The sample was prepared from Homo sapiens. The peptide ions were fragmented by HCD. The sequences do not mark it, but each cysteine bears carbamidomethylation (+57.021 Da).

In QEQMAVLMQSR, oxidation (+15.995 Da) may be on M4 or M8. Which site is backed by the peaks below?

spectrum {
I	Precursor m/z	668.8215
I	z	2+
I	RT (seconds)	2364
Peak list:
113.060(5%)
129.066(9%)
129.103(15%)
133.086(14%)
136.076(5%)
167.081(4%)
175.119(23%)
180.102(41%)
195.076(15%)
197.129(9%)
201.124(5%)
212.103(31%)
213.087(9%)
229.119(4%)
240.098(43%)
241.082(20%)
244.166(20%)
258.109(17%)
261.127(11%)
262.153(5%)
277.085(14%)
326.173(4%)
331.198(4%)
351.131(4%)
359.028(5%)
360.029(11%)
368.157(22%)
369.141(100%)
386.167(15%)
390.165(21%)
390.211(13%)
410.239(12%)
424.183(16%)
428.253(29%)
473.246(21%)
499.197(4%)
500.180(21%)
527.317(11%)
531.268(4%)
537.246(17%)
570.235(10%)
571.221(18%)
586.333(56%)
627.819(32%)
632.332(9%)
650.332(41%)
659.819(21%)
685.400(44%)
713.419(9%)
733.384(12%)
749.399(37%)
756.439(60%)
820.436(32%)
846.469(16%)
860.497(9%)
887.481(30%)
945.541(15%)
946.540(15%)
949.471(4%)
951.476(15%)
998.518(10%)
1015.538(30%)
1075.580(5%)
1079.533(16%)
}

QEQMAVLM[Oxidation]QSR, with M8 as the site. Localization to M8 is in line with y5 at 650.332, y6 at 749.399 and y7 at 820.436; localization to M4 is not.

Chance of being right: 99%
Peaks accounted for:
y1: 175.119
y2: 262.153
y3: 390.211
y4: 537.246
y5: 650.332
y6: 749.399
y7: 820.436
y8: 951.476
y9: 1079.533
b2: 258.109
b3: 386.167
y4-CH4SO: 473.246
y5-CH4SO: 586.333
y6-CH4SO: 685.400
y7-CH4SO: 756.439
y8-CH4SO: 887.481
y9-CH4SO: 1015.538
y9-H2O²⁺: 531.268
b2-H2O: 240.098
b2-NH3: 241.082
b3-H2O: 368.157
b3-NH3: 369.141
b4-H2O: 499.197
b4-NH3: 500.180
b5-H2O: 570.235
b5-NH3: 571.221
precursor-H2O²⁺: 659.819
LM[Oxidation] internal: 261.127